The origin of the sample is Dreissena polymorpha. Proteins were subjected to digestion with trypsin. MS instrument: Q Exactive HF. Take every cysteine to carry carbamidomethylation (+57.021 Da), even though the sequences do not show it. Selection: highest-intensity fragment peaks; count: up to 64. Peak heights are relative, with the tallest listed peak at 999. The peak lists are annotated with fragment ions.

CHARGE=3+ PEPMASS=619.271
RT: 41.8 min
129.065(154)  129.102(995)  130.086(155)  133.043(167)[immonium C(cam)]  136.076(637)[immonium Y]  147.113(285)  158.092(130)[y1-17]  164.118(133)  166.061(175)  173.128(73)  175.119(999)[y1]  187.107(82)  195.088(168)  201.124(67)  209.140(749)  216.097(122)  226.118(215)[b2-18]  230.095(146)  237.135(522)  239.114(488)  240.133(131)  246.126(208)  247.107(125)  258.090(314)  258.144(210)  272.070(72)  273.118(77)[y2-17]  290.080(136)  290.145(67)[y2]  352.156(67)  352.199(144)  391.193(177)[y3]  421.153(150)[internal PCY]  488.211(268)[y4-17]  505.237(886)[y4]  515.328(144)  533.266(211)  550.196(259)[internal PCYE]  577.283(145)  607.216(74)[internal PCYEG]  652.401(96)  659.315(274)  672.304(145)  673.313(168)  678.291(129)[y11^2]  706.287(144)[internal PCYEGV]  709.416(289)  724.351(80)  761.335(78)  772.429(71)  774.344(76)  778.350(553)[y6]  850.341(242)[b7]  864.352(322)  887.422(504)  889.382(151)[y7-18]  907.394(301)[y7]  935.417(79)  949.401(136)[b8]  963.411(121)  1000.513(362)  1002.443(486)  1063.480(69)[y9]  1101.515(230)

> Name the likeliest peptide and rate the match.
* DKPCYEGVECINTDR (confidence 0.98)
Probably co-isolated: HVDYFSDVEK [z=2] - y1 147.113, b2 237.135, y5 577.283, y6 724.351, b7 864.352, y8 1002.443, y9 1101.515